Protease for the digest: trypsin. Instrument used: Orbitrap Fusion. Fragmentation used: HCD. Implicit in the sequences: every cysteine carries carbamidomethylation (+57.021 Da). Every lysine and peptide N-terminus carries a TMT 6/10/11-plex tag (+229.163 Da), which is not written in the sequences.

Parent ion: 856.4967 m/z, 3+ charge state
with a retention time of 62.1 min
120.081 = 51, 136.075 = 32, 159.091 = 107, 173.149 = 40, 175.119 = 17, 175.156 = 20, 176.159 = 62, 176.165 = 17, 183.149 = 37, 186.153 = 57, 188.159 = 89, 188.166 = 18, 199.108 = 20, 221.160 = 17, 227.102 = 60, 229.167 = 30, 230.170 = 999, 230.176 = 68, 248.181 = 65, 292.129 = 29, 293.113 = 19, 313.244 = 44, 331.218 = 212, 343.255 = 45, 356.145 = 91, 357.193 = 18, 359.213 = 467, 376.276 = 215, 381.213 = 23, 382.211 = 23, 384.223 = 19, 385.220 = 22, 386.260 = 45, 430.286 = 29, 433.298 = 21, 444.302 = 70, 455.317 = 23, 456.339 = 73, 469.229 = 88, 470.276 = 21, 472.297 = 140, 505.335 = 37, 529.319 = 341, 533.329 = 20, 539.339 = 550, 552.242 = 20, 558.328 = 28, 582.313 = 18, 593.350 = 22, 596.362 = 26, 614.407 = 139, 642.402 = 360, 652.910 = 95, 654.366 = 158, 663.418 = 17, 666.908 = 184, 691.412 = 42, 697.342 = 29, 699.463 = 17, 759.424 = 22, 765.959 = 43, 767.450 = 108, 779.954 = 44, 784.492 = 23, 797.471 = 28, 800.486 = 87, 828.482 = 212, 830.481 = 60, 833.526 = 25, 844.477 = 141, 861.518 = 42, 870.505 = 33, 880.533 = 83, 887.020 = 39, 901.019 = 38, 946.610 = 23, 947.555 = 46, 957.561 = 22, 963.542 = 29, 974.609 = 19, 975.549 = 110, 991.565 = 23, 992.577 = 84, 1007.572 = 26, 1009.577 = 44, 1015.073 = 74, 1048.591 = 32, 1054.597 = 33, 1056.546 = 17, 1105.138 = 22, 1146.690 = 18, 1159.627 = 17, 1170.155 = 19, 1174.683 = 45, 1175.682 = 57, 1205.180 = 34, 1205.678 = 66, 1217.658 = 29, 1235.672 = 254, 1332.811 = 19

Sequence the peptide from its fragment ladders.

The neutral mass is 2566.468 Da for the 3+ precursor at m/z 856.4967.

y ions read from the C-terminal end; the starting point is water plus a proton (19.018):
y1 376.276: +357.258 = K(+229.16)
y2 539.339: +163.063 = Y
y3 654.366: +115.027 = D
y4 767.450: +113.084 = L/I
y5 880.533: +113.083 = L/I
y6 1009.577: +129.044 = E
y8 1235.672: +226.095 = a gap (could be E + P, in either order)
Remainder from the last y ion to MH+: 1331.80 = a gap of unknown composition

Series: b; read from: N-terminus; start: a proton (1.007):
b1 359.213: +358.206 = E with the terminal +229.16
b2 472.297: +113.084 = L/I
b3 529.319: +57.022 = G
b4 642.402: +113.083 = L/I
b5 828.482: +186.080 = W
b6 975.549: +147.067 = F
b7 1332.811: +357.262 = K(+229.16)

Partial sequence: ELGLWFK<226.095>ELLDYK. Any L could be I.

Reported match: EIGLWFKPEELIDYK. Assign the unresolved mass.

226.095 Da is PE, whose residues add up to 226.095.
Whole peptide: calculated 2566.466 Da, measured 2566.468.

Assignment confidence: secure
Interpreted peaks:
376.276: y1+
539.339: y2+
654.366: y3+
767.450: y4+
880.533: y5+
1009.577: y6+
1235.672: y8+
870.505: y10++
963.542: y11++
1048.591: y13++
1105.138: y14++
359.213: b1+
472.297: b2+
529.319: b3+
642.402: b4+
828.482: b5+
975.549: b6+
1332.811: b7+
666.908: b7++
779.954: b9++
844.477: b10++
901.019: b11++
957.561: b12++
1015.073: b13++
991.565: y6-H2O+
1217.658: y8-H2O+
331.218: a1+
444.302: a2+
614.407: a4+
800.486: a5+
947.555: a6+
199.108: int PE-CO
227.102: int PE
356.145: int PEE
357.193: int GLW
455.317: int KP
469.229: int PEEL
470.276: int IGLW
505.335: int FK
582.313: int PEELI
691.412: int WFK
697.342: int PEELID
120.081: F immonium
136.075: Y immonium
159.091: W immonium
230.170: tag ion